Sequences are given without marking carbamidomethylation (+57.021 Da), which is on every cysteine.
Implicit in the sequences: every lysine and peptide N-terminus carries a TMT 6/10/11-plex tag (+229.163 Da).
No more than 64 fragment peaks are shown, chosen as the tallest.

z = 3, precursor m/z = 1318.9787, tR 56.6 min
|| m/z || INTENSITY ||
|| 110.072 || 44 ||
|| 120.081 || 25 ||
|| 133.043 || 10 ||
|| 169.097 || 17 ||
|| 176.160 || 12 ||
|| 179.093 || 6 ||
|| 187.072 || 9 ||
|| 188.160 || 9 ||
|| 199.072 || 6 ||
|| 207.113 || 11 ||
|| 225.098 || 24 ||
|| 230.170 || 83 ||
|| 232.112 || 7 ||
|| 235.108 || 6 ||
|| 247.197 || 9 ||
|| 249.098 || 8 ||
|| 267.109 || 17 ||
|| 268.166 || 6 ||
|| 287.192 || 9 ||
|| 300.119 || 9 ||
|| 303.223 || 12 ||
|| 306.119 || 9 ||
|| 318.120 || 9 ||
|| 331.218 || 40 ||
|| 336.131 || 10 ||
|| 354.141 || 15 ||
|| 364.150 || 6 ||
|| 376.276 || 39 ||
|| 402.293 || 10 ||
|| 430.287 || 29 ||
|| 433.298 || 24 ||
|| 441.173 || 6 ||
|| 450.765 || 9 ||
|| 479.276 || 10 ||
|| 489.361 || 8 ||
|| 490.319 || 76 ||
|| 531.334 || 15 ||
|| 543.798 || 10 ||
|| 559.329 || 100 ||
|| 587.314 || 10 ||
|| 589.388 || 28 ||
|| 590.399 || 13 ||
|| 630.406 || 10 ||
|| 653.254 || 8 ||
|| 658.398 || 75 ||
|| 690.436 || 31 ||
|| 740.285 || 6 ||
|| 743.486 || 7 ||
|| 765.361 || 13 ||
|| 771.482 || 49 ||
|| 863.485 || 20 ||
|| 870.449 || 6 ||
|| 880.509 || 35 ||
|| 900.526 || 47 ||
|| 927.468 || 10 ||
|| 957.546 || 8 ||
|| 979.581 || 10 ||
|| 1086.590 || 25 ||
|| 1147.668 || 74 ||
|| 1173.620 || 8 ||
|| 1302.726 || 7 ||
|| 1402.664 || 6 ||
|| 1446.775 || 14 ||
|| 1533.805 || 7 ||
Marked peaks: 110.072 is imm. H; 120.081 is imm. F; 133.043 is imm. C(cam); 169.097 is internal-PA; 187.072 is internal-EG; 207.113 is internal-SF-CO; 225.098 is internal-SH; 230.170 is tag ion; 235.108 is internal-SF; 249.098 is internal-HE-H2O; 267.109 is internal-HE; 268.166 is internal-PAV; 300.119 is internal-PSD; 303.223 is a1; 331.218 is b1; 336.131 is internal-SHE-H2O; 354.141 is internal-SHE; 364.150 is internal-SFE; 376.276 is y1; 402.293 is a2; 430.287 is b2; 433.298 is y2; 441.173 is internal-SHES; 490.319 is y3; 531.334 is a3; 559.329 is b3; 589.388 is y4; 630.406 is a4; 658.398 is b4; 690.436 is y5; 743.486 is a5; 771.482 is b5; 863.485 is y6-NH3; 880.509 is y6; 900.526 is b6; 957.546 is b7; 979.581 is y7; 1086.590 is b8; 1147.668 is y9; 1173.620 is b9; 1402.664 is b11-H2O; 1446.775 is y12; 1533.805 is y13
Best hit: TVEVLEGESCSFECVLSHESPSDPAVW[+3.9949]TVGGK
How sure: 0.90
PTMs: oxidation to kynurenine on W27
Theoretical neutral mass: 3953.9069 Da
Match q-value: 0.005
Protein match: Obscurin (Obscn, A2AAJ9)
Position in protein: 3176-3207

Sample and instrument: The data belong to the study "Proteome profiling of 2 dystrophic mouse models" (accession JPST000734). The sample was obtained from Mus musculus. Recorded for this sample: strain: C57BL/6 background; material: tibialis anterior muscle; health: mixed: healthy and Duchenne muscular dystrophy models; time: 16 weeks of age; multiplexed genotypes: wild type, mdx, mdx52 (3 mice each); fraction: IEF fraction 25. Enzyme used for proteolysis: trypsin. Instrument: Q Exactive, HCD.